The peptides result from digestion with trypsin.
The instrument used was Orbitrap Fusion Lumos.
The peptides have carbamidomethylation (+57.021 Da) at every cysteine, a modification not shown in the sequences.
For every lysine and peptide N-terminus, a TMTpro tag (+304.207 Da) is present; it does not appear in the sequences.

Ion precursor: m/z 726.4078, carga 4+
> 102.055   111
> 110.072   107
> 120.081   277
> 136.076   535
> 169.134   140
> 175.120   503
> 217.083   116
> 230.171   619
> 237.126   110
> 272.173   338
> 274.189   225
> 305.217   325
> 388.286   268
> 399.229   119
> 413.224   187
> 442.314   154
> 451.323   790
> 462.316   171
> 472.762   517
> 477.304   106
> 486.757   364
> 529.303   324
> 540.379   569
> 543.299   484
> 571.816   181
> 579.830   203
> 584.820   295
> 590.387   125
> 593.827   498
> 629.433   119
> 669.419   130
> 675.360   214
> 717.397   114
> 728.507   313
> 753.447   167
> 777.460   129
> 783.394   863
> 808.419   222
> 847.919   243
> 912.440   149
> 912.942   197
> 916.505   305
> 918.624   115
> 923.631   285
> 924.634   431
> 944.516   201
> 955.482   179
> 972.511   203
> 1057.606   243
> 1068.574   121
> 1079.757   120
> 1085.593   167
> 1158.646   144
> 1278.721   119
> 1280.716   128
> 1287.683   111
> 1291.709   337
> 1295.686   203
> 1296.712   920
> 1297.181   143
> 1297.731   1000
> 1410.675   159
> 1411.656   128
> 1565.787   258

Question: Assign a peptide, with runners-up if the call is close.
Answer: {"RGFCFITYTDEEPVKK": "very high"}

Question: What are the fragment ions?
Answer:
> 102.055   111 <immonium E>
> 110.072   107 <?>
> 120.081   277 <immonium F>
> 136.076   535 <immonium Y>
> 169.134   140 <?>
> 175.120   503 <?>
> 217.083   116 <int. TD>
> 230.171   619 <?>
> 237.126   110 <?>
> 272.173   338 <?>
> 274.189   225 <?>
> 305.217   325 <cleaved tag>
> 388.286   268 <?>
> 399.229   119 <?>
> 413.224   187 <b(4)(2+)>
> 442.314   154 <y(2)(2+)>
> 451.323   790 <y(1)>
> 462.316   171 <?>
> 472.762   517 <?>
> 477.304   106 <?>
> 486.757   364 <b(5)(2+)>
> 529.303   324 <?>
> 540.379   569 <y(4)(2+)>
> 543.299   484 <b(6)(2+)>
> 571.816   181 <?>
> 579.830   203 <?>
> 584.820   295 <b(7)-H2O(2+)>
> 590.387   125 <?>
> 593.827   498 <b(7)(2+)>
> 629.433   119 <int. PVK>
> 669.419   130 <y(6)(2+)>
> 675.360   214 <b(8)(2+)>
> 717.397   114 <?>
> 728.507   313 <?>
> 753.447   167 <?>
> 777.460   129 <y(8)(2+)>
> 783.394   863 <b(10)(2+)>
> 808.419   222 <b(4)-NH3>
> 847.919   243 <b(11)(2+)>
> 912.440   149 <b(12)(2+)>
> 912.942   197 <b(12)(2+) isotope>
> 916.505   305 <?>
> 918.624   115 <?>
> 923.631   285 <?>
> 924.634   431 <?>
> 944.516   201 <a(5)>
> 955.482   179 <b(5)-NH3>
> 972.511   203 <b(5)>
> 1057.606   243 <a(6)>
> 1068.574   121 <b(6)-NH3>
> 1079.757   120 <y(4)>
> 1085.593   167 <b(6)>
> 1158.646   144 <?>
> 1278.721   119 <?>
> 1280.716   128 <?>
> 1287.683   111 <?>
> 1291.709   337 <?>
> 1295.686   203 <?>
> 1296.712   920 <?>
> 1297.181   143 <?>
> 1297.731   1000 <?>
> 1410.675   159 <?>
> 1411.656   128 <?>
> 1565.787   258 <b(10)>